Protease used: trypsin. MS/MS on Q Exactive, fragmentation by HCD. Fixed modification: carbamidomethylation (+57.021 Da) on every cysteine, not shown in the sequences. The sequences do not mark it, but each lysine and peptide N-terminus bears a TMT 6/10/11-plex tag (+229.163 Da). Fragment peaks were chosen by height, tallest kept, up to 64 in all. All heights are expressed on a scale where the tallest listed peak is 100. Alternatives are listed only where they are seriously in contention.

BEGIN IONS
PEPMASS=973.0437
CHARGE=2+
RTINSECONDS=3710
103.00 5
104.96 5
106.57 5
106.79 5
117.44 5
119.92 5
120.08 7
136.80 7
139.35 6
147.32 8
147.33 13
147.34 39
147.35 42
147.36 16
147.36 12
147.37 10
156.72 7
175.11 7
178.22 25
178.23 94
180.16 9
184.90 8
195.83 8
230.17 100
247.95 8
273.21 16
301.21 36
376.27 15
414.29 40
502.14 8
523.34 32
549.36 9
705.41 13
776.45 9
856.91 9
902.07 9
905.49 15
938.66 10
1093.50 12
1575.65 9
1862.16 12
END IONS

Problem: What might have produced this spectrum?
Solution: ALYQAEAFIADFK (confident, 99%)

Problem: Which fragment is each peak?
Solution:
- immonium F, 120.08
- cleaved tag, 230.17
- a1, 273.21
- b1, 301.21
- y1, 376.27
- b2, 414.29
- y2, 523.34
- a3, 549.36
- b4, 705.41
- b5, 776.45
- b6, 905.49

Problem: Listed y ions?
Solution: y1 and y2.